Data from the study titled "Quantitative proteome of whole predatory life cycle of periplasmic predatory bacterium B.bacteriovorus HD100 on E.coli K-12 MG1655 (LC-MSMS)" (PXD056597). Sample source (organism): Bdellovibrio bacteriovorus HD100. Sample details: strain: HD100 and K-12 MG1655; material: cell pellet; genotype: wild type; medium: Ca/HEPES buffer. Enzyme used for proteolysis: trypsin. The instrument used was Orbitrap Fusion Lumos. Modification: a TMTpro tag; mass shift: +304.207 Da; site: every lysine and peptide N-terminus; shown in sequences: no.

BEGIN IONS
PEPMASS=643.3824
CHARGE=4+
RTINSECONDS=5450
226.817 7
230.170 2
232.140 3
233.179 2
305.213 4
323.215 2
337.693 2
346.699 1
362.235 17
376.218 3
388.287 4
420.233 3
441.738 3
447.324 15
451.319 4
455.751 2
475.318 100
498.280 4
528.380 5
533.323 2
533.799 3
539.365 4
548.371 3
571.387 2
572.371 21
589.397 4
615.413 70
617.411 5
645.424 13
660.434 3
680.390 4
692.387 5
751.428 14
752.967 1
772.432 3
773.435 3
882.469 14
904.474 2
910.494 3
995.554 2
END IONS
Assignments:
- 451.32: y1
- 548.37: y2
- 645.42: y3
- 323.22: y3 2+
- 539.37: y4 2+
- 617.41: y6 2+
- 752.97: y9 2+
- 533.32: b2
- 680.39: b3
- 751.43: b4
- 882.47: b5
- 995.55: b6
- 305.21: intact tag
Match: DLFAMIAAEAGVKPPK
Certainty: confident
Runners-up: -
Molecular formula: C100[13C]21H199N21[15N]6O30S | Monoisotopic mass: 2569.5124 Da | Precursor error: -4.6 ppm | Intensity explained: 20% | Bonds covered: 11 of 15 | Protein: Dihydroflavonol-4-reductase (dfrA, Q6MRE5) | Organism: Bdellovibrio bacteriovorus | Precursor neutral mass: 2569.500 Da | Order taken from the database: D1-L2, A8-A10, G11-V12